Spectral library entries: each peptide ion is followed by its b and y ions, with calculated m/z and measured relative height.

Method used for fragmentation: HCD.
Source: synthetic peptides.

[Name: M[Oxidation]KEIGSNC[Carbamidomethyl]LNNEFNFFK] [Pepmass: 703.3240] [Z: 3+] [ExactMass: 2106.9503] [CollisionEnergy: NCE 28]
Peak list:
147.113 | 292 [y1]
276.138 | 232 [b2]
294.181 | 451 [y2]
388.684 | 248 [b7^2]
405.180 | 291 [b3]
441.250 | 258 [y3]
468.699 | 517 [b8^2]
473.227 | 25 [y7^2]
518.264 | 353 [b4]
525.241 | 30 [b9^2]
530.248 | 20 [y8^2]
555.293 | 358 [y4]
575.286 | 114 [b5]
582.263 | 61 [b10^2]
586.790 | 25 [y9^2]
639.284 | 58 [b11^2]
662.318 | 198 [b6]
666.806 | 42 [y10^2]
702.361 | 644 [y5]
723.827 | 11 [y11^2]
776.361 | 372 [b7]
831.404 | 337 [y6]
834.361 | 13 [b14^2]
852.396 | 16 [y14^2]
936.391 | 339 [b8]
945.446 | 506 [y7]
981.430 | 26 [b16^2]
1049.475 | 77 [b9]
1059.489 | 999 [y8]
1163.518 | 38 [b10]
1172.573 | 219 [y9]
1332.604 | 31 [y10]

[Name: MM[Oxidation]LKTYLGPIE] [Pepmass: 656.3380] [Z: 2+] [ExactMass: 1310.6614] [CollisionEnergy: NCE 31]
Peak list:
148.060 | 266 [y1]
261.145 | 95 [y2]
279.083 | 459 [b2]
358.197 | 421 [y3]
392.167 | 141 [b3]
415.219 | 390 [y4]
477.743 | 176 [b8^2]
520.262 | 54 [b4]
526.269 | 543 [b9^2]
528.303 | 75 [y5]
582.811 | 37 [b10^2]
621.310 | 56 [b5]
691.366 | 17 [y6]
784.373 | 106 [b6]
792.414 | 14 [y7]
897.457 | 269 [b7]
920.509 | 133 [y8]
954.479 | 999 [b8]
1033.593 | 261 [y9]
1051.531 | 19 [b9]
1164.616 | 77 [b10]
1180.628 | 44 [y10]

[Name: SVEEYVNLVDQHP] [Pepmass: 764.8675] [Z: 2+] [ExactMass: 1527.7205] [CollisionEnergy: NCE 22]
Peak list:
116.071 | 56 [y1]
187.108 | 359 [b2]
253.130 | 99 [y2]
316.150 | 248 [b3]
381.188 | 98 [y3]
445.193 | 385 [b4]
496.215 | 999 [y4]
542.775 | 42 [y9^2]
595.283 | 541 [y5]
607.296 | 27 [y10^2]
608.256 | 355 [b5]
671.817 | 410 [y11^2]
707.325 | 424 [b6]
707.336 | 424 [b12^2]
708.367 | 278 [y6]
721.352 | 17 [y12^2]
821.368 | 83 [b7]
822.410 | 992 [y7]
921.479 | 600 [y8]
934.452 | 240 [b8]
1033.520 | 212 [b9]
1084.542 | 414 [y9]
1148.547 | 25 [b10]
1213.585 | 218 [y10]
1276.606 | 19 [b11]
1342.627 | 168 [y11]
1413.664 | 17 [b12]

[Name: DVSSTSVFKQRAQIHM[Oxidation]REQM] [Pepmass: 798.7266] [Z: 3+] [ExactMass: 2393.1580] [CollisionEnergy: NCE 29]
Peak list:
150.058 | 39 [y1]
215.103 | 586 [b2]
302.135 | 236 [b3]
389.167 | 43 [b4]
424.181 | 39 [y6^2]
577.246 | 44 [b6]
658.322 | 98 [y10^2]
717.870 | 70 [b13^2]
722.351 | 234 [y11^2]
774.412 | 67 [b14^2]
786.398 | 131 [y12^2]
847.355 | 78 [y6]
859.932 | 633 [y13^2]
909.467 | 232 [y14^2]
952.983 | 532 [y15^2]
960.439 | 88 [y7]
1003.507 | 382 [y16^2]
1047.023 | 333 [y17^2]
1059.031 | 369 [b18^2]
1090.539 | 999 [y18^2]

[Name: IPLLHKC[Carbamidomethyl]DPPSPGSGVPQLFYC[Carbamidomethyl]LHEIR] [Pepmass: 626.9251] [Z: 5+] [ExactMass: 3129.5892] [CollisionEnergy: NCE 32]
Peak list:
175.119 | 543 [y1]
211.144 | 697 [b2]
277.656 | 153 [y4^2]
288.170 | 65 [b7^3]
288.203 | 707 [y2]
324.228 | 207 [b3]
334.198 | 74 [y5^2]
414.213 | 307 [y6^2]
417.246 | 438 [y3]
460.236 | 44 [y10^3]
492.587 | 712 [y11^3]
495.745 | 647 [y7^2]
554.305 | 869 [y4]
569.279 | 999 [y8^2]
592.635 | 278 [y15^3]
625.821 | 831 [y9^2]
667.389 | 457 [y5]
678.361 | 85 [b12^2]
686.347 | 184 [y18^3]
689.850 | 234 [y10^2]
738.377 | 473 [y11^2]
827.419 | 730 [y6]
828.432 | 464 [b16^2]
888.448 | 368 [y15^2]
990.483 | 643 [y7]
1137.551 | 545 [y8]
1250.635 | 193 [y9]

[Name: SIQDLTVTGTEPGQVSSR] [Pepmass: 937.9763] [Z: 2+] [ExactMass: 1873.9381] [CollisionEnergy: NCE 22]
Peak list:
175.119 | 63 [y1]
201.123 | 44 [b2]
262.151 | 52 [y2]
329.182 | 100 [b3]
349.183 | 263 [y3]
444.209 | 120 [b4]
448.251 | 103 [y4]
557.293 | 222 [b5]
658.341 | 208 [b6]
730.384 | 999 [y7]
757.409 | 78 [b7]
837.918 | 114 [y16^2]
858.457 | 122 [b8]
859.427 | 289 [y8]
915.478 | 93 [b9]
960.474 | 194 [y9]
1016.526 | 47 [b10]
1017.496 | 669 [y10]
1118.544 | 885 [y11]
1145.568 | 80 [b11]
1217.612 | 281 [y12]
1318.660 | 347 [y13]
1427.701 | 42 [b14]
1526.770 | 52 [b15]

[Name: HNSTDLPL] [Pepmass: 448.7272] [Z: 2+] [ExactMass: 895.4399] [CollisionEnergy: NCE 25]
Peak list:
132.102 | 2 [y1]
229.155 | 999 [y2]
252.109 | 47 [b2]
278.112 | 1 [b5^2]
334.654 | 11 [b6^2]
339.141 | 10 [b3]
342.239 | 13 [y3]
383.180 | 23 [b7^2]
440.189 | 9 [b4]
555.216 | 222 [b5]
668.300 | 733 [b6]

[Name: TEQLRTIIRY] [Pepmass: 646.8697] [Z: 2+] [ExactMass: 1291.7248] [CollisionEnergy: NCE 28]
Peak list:
182.081 | 999 [y1]
231.098 | 185 [b2]
338.182 | 149 [y2]
359.156 | 143 [b3]
451.266 | 88 [y3]
531.825 | 846 [y8^2]
556.333 | 688 [b9^2]
564.350 | 91 [y4]
628.341 | 170 [b5]
665.398 | 230 [y5]
729.389 | 54 [b6]
842.473 | 179 [b7]
955.557 | 248 [b8]

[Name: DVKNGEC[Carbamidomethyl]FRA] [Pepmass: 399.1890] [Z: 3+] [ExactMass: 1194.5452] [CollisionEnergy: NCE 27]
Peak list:
197.116 | 14 [y3^2]
215.103 | 150 [b2]
246.156 | 99 [y2]
277.131 | 115 [y4^2]
322.156 | 19 [b6^2]
393.224 | 484 [y3]
457.241 | 37 [b4]
491.232 | 999 [y8^2]
514.262 | 68 [b5]
540.766 | 38 [y9^2]
553.255 | 768 [y4]
643.305 | 39 [b6]
682.298 | 29 [y5]
739.319 | 97 [y6]
853.362 | 181 [y7]